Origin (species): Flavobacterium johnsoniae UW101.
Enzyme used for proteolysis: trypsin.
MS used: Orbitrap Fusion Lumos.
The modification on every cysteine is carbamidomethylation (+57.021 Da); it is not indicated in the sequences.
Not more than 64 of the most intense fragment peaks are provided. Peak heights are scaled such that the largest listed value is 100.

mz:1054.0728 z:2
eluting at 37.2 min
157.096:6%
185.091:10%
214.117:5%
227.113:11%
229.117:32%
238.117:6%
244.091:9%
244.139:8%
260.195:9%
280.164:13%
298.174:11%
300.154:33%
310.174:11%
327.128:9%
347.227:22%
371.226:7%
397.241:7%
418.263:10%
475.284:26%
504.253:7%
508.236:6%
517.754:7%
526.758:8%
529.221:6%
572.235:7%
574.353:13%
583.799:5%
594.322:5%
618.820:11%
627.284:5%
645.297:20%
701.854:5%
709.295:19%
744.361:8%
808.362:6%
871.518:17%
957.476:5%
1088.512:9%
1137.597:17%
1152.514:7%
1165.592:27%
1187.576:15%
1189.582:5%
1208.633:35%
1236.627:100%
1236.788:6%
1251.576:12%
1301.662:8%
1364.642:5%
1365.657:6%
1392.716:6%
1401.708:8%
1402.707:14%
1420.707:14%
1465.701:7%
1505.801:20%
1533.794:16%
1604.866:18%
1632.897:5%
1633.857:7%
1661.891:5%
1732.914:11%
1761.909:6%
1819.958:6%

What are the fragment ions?
260.195 y2, 347.227 y3, 418.263 y4, 475.284 y5, 574.353 y6, 871.518 y9, 244.139 b2, 504.253 b4, 1165.592 b10, 1236.627 b11, 618.820 b11++, 1420.707 b13, 1533.794 b14, 227.113 b2-NH3, 1402.707 b13-H2O, 701.854 b13-H2O++, 1137.597 a10, 1208.633 a11, 1392.716 a13, 1505.801 a14, 280.164 int. PSI-H2O, 298.174 int. PSI, 397.241 int. PSIV

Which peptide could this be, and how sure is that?
1) SRPYLFSNSLAPSIVGASIK	0.99

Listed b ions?
b2, b4, b10, b11, b13 and b14.

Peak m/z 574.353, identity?
For m/z 574.353, the assignment is y6: the last 6 residues (VGASIK), charge 1+.